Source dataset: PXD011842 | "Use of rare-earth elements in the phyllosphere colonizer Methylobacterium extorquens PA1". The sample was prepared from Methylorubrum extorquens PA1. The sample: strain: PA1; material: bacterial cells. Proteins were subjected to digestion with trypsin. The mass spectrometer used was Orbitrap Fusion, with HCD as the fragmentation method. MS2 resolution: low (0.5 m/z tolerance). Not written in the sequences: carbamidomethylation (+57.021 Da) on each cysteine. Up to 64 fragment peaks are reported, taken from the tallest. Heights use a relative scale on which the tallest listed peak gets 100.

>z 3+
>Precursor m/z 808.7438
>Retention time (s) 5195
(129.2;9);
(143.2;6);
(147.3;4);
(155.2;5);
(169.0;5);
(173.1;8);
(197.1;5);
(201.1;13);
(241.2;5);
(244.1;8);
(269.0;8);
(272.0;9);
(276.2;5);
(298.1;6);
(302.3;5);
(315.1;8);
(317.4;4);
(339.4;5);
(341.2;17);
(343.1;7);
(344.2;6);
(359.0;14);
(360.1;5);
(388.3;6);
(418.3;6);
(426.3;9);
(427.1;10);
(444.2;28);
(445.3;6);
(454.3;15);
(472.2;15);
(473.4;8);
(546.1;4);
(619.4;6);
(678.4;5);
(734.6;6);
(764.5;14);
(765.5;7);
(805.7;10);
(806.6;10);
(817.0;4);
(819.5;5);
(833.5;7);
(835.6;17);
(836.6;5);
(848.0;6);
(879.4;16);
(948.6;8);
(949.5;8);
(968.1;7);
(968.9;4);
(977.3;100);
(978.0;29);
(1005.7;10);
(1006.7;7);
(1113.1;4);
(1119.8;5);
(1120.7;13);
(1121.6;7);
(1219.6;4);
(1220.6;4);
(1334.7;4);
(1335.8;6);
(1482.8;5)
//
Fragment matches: [(147.3, "y1"), (317.4, "y3"), (388.3, "y4"), (339.4, "y6^2"), (764.5, "y7"), (835.6, "y8"), (418.3, "y8^2"), (948.6, "y9"), (1120.7, "y11"), (1219.6, "y12"), (1334.7, "y13"), (805.7, "y15^2"), (879.4, "y16^2"), (977.3, "y18^2"), (201.1, "b2"), (302.3, "b3"), (359.0, "b4"), (472.2, "b5"), (546.1, "b10^2"), (129.2, "y1-18"), (968.1, "y18-18^2"), (341.2, "b4-18"), (454.3, "b5-18"), (173.1, "a2"), (765.5, "y7 isotope"), (836.6, "y8 isotope"), (1121.6, "y11 isotope"), (1220.6, "y12 isotope")]
Candidate peptides:
  AETGIPVFKFDVGDLASCEAGIK (99%)
Molecular formula: C108H170N26O35S
Monoisotopic mass: 2423.2043 Da
Precursor error: +2.2 ppm
Matched intensity: 55%
Cleavages seen: 16 of 22